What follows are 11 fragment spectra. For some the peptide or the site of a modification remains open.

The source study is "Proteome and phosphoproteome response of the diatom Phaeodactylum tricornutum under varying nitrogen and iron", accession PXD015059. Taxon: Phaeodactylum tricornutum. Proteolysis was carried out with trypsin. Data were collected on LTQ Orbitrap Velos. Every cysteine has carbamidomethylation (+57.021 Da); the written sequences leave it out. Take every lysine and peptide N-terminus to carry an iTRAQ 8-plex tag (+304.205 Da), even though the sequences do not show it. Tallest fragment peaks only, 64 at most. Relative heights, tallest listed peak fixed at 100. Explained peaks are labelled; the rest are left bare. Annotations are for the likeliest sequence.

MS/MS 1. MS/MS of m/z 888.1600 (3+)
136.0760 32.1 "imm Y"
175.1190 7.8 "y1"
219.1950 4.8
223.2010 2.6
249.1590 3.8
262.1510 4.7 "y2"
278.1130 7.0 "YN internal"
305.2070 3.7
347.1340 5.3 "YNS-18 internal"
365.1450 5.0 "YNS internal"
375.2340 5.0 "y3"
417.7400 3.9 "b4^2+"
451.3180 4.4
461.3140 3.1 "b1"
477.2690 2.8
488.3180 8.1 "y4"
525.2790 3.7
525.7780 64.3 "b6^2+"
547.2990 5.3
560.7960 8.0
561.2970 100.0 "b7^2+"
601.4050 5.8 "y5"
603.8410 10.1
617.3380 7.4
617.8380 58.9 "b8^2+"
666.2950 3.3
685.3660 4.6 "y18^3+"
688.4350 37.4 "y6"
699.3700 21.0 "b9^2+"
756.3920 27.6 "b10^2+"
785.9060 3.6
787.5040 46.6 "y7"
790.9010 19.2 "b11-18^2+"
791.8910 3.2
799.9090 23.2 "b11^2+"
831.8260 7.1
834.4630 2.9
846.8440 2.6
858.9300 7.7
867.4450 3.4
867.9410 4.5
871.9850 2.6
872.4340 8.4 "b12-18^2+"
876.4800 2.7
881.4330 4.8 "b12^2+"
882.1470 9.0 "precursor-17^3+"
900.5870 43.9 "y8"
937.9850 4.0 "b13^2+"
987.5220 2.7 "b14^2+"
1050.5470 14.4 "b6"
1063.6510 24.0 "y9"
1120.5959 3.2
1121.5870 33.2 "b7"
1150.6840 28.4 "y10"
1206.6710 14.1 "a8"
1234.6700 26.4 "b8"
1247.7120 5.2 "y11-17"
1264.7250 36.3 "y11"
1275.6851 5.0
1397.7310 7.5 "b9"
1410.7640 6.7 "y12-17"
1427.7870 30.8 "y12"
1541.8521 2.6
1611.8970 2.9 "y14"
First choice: RFPETDAIYNSYLVSLLISR selected as M+1
Confidence: very strong
Matched intensity: 88%; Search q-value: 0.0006

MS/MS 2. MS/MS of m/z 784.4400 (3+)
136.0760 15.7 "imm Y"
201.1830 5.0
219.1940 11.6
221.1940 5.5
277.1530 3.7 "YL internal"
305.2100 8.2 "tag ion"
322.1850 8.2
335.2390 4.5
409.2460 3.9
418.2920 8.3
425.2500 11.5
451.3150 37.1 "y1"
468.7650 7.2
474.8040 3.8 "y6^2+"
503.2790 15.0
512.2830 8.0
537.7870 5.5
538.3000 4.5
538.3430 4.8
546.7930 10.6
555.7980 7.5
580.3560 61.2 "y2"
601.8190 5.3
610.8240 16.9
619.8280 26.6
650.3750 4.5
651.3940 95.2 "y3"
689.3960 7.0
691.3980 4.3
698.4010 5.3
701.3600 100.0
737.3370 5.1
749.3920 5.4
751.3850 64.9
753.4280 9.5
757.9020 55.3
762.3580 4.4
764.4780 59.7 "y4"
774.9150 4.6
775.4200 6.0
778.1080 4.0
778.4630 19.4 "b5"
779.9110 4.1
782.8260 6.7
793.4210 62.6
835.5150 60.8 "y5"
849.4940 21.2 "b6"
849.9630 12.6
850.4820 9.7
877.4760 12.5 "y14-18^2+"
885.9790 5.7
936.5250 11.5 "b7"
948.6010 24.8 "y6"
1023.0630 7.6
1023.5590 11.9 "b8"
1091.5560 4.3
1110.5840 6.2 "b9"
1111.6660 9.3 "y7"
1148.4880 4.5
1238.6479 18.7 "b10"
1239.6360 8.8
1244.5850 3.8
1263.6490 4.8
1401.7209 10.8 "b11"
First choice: TATTVASSSQYLALAEK selected as M+2
Confidence: very strong
Matched intensity: 46%; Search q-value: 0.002

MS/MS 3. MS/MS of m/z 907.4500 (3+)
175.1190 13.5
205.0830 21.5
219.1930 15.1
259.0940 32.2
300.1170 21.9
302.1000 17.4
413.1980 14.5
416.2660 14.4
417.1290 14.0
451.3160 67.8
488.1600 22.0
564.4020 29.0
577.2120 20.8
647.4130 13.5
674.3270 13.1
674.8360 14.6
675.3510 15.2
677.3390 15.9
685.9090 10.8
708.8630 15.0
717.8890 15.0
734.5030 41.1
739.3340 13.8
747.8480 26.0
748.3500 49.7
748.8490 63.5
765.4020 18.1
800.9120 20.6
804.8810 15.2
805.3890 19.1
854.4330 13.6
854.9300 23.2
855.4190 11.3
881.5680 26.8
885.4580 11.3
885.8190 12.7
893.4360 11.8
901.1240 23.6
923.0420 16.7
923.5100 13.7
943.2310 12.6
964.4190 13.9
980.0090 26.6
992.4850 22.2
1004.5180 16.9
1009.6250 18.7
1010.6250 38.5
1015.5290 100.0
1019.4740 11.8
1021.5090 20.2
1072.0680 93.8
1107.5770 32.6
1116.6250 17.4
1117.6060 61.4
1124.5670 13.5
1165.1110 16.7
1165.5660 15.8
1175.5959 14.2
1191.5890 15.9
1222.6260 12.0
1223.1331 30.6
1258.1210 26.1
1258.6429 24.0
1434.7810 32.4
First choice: no peptide assigned

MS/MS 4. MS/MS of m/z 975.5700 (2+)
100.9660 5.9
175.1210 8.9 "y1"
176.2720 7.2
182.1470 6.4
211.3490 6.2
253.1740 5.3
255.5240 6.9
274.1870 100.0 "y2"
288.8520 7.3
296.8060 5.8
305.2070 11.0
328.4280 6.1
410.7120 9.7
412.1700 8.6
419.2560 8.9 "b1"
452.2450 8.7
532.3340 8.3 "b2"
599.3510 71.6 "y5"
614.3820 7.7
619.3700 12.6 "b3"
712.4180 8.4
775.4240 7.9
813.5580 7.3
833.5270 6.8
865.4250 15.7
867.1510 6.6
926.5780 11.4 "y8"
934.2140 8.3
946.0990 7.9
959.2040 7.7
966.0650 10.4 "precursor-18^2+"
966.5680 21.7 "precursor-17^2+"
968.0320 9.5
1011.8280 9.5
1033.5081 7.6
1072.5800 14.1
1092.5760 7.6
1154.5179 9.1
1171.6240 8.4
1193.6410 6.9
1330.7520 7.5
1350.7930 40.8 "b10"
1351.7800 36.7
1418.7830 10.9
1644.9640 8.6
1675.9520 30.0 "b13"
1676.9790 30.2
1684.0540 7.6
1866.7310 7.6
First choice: NLSSFGLTLIPLDVR selected as M+1
Confidence: very strong
Matched intensity: 47%; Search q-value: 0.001

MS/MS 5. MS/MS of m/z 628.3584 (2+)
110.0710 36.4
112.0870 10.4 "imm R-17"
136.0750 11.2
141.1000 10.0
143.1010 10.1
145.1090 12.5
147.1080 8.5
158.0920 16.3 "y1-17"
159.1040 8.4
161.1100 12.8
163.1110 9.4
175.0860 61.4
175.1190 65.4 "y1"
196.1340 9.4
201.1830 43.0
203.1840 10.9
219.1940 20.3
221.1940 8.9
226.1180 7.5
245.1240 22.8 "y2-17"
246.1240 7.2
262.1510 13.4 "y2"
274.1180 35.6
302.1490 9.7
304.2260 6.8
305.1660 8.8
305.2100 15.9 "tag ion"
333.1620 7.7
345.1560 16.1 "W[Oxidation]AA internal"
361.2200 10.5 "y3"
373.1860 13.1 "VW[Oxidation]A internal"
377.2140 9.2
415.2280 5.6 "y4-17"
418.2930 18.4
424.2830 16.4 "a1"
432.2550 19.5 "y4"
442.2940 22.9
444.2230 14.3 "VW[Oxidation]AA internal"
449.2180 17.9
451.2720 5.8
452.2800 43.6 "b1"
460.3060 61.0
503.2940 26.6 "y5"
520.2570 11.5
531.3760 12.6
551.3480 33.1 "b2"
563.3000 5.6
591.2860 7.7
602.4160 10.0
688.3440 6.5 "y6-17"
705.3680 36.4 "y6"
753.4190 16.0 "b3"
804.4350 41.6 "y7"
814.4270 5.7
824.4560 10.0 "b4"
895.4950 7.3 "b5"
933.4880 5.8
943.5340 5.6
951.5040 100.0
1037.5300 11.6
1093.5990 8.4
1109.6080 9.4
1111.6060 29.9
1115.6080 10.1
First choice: FVW[Oxidation]AAVSR
Confidence: strong
Matched intensity: 39%; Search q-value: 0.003

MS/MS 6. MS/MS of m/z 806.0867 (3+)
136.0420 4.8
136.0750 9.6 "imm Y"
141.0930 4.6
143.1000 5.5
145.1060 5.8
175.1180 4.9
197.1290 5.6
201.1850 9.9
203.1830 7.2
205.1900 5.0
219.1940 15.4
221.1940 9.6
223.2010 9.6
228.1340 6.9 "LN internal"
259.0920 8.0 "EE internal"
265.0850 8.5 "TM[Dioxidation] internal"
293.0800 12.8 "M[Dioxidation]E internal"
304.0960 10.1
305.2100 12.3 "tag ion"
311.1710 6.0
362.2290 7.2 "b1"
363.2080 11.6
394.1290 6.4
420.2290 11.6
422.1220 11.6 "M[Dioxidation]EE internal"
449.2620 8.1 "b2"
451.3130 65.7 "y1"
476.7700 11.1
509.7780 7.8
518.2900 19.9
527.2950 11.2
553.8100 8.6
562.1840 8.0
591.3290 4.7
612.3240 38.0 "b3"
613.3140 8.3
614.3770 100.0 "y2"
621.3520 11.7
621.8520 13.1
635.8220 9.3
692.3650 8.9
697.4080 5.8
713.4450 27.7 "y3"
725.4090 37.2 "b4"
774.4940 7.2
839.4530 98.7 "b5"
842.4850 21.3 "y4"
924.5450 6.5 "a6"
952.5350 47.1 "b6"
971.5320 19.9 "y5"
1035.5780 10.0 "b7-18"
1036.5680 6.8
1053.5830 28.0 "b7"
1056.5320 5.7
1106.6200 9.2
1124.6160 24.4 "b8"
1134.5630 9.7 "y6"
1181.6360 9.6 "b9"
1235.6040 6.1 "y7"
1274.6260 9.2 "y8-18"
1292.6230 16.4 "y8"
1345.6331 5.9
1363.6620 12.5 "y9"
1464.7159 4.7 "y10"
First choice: GSYLNITAGTM[Dioxidation]EEVYK
Confidence: strong
Matched intensity: 70%; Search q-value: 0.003

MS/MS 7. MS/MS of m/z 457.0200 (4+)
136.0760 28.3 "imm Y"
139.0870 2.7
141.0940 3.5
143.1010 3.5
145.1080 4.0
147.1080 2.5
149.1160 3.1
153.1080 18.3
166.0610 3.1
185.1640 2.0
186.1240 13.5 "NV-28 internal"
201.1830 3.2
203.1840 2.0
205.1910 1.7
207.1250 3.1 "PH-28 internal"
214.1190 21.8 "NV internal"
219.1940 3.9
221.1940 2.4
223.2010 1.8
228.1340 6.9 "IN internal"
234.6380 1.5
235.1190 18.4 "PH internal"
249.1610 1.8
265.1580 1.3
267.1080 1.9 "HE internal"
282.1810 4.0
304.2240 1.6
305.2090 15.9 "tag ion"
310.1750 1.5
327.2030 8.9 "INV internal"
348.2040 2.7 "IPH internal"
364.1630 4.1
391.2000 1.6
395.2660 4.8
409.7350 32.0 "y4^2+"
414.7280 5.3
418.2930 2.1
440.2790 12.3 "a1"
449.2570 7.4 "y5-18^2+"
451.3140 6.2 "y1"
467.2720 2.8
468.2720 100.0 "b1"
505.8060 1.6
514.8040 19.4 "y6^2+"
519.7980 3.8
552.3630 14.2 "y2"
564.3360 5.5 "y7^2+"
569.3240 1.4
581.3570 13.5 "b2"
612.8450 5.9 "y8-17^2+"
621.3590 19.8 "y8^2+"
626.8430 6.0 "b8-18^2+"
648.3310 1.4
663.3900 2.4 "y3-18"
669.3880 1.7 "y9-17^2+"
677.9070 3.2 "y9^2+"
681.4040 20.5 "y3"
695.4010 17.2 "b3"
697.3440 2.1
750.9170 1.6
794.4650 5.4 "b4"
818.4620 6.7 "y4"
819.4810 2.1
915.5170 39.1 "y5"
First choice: YINVIPHETK selected as M+3
Confidence: very strong
Matched intensity: 82%; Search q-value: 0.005

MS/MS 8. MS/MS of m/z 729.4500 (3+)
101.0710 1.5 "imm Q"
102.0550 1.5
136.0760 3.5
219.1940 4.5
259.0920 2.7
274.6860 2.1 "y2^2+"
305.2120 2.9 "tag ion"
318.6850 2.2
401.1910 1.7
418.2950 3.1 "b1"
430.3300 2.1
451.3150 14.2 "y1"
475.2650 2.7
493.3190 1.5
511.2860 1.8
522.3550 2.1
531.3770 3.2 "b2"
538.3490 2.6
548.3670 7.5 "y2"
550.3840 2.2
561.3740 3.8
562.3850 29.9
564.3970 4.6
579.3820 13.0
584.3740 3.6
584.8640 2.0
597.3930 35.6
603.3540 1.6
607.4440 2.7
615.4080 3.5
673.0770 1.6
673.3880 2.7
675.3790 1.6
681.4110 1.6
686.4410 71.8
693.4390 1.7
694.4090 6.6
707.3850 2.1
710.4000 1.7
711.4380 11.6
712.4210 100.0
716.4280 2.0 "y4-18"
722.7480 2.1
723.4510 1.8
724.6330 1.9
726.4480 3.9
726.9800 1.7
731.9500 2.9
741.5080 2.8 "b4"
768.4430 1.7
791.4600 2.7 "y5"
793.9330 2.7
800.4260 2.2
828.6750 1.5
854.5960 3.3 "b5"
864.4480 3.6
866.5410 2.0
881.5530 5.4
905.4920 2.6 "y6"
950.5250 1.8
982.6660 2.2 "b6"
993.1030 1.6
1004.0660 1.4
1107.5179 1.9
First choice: ILPLIQQGLNGADPK selected as M+1
Confidence: strong
Matched intensity: 12%; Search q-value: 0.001

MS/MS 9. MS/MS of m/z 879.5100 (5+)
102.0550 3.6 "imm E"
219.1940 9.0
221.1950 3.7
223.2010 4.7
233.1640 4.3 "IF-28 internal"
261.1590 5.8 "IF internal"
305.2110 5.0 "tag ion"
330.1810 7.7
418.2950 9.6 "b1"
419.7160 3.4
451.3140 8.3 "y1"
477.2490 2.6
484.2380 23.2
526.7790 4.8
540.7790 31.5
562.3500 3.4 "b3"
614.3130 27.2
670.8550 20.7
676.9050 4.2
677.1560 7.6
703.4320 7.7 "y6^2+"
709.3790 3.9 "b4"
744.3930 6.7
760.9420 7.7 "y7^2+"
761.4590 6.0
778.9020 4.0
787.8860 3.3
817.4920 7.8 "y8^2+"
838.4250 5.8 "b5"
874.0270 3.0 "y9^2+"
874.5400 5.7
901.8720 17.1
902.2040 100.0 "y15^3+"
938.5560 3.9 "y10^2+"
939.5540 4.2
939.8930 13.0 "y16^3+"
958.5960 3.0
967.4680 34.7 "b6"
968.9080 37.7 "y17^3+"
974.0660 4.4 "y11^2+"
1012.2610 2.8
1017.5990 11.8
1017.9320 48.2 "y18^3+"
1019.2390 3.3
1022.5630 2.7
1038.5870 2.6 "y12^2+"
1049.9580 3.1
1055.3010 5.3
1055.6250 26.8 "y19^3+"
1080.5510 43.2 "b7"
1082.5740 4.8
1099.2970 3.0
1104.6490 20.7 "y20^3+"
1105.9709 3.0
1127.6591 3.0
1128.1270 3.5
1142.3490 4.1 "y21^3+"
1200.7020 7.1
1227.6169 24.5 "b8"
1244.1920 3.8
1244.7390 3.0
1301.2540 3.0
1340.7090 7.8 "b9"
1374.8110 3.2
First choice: IGSM[Oxidation]EEIFLFSLPVKEAEIIDFFLKDK selected as M+2
Confidence: very strong
Matched intensity: 63%; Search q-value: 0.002

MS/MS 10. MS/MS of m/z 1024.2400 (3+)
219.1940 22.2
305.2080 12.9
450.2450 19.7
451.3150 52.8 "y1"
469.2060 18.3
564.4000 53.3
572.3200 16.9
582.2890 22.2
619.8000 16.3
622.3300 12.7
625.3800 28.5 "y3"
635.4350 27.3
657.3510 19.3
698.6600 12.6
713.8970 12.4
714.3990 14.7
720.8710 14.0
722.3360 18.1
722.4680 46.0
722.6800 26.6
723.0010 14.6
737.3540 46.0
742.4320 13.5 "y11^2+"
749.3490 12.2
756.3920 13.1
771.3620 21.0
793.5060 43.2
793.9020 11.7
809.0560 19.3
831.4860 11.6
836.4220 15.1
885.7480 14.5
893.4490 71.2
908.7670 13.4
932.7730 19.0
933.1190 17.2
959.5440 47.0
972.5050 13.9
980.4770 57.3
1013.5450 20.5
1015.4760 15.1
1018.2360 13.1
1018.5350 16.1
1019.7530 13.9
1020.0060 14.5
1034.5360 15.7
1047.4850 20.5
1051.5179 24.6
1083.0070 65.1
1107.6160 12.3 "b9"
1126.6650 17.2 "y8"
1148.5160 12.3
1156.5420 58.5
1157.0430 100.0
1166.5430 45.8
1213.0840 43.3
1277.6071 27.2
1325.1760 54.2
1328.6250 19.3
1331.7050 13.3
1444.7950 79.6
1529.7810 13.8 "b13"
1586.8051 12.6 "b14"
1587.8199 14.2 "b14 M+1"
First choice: GLSGFNVGASYTAGPLFTSLTVSSK selected as M+1
Confidence: weak
Other candidates: MSDLNGRRLWAKPEDEIK, very weak
The evidence is split between these peptides.

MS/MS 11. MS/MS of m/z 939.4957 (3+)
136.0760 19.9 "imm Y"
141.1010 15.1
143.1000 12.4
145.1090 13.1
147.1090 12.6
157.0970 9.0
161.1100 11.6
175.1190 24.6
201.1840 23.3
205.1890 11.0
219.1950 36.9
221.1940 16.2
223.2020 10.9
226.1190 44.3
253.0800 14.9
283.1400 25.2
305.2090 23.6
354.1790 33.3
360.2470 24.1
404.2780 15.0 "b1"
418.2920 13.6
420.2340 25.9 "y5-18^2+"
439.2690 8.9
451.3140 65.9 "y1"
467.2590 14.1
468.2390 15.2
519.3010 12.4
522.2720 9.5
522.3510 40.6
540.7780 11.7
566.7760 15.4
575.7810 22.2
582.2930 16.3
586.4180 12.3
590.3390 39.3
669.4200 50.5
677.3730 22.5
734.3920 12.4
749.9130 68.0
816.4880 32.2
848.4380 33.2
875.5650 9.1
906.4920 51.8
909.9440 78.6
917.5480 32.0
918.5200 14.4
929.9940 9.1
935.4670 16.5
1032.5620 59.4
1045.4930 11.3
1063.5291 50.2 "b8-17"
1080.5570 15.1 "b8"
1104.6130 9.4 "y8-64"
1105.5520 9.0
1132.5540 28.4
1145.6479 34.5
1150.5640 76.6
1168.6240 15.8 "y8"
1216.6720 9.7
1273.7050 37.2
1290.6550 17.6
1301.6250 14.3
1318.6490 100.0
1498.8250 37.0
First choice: VAYGGAQEYFGVTPDVTTM[Oxidation]GK selected as M+1
Confidence: very weak